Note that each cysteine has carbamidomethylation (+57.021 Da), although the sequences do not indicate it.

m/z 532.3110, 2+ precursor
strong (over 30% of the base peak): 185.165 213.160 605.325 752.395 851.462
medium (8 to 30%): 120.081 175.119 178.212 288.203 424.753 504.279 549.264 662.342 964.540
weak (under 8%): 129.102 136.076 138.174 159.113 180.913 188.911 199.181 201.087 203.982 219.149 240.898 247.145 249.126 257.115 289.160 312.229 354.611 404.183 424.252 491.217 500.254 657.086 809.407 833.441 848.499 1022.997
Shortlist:
* VLVFTSELR	0.99
Formula: C49H82N12O14; Precursor error: +0.1 ppm; Backbone bonds with an ion: 7 of 8; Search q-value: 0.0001; Precursor neutral mass: 1062.607 Da
Assignments: 175.119 y1, 288.203 y2, 504.279 y4, 605.325 y5, 752.395 y6, 851.462 y7, 964.540 y8, 213.160 b2, 312.229 b3, 185.165 a2, 219.149 int. VF-CO, 247.145 int. VF, 249.126 int. FT, 120.081 imm. F

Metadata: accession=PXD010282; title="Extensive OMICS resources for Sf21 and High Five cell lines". Species listed for the study: Spodoptera frugiperda and Trichoplusia ni. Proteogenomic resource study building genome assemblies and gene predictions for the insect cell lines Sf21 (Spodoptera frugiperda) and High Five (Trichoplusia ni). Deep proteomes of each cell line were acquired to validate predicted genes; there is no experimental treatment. The protease here was trypsin. Fragments with a clear isotope pattern were recalculated as singly charged ions.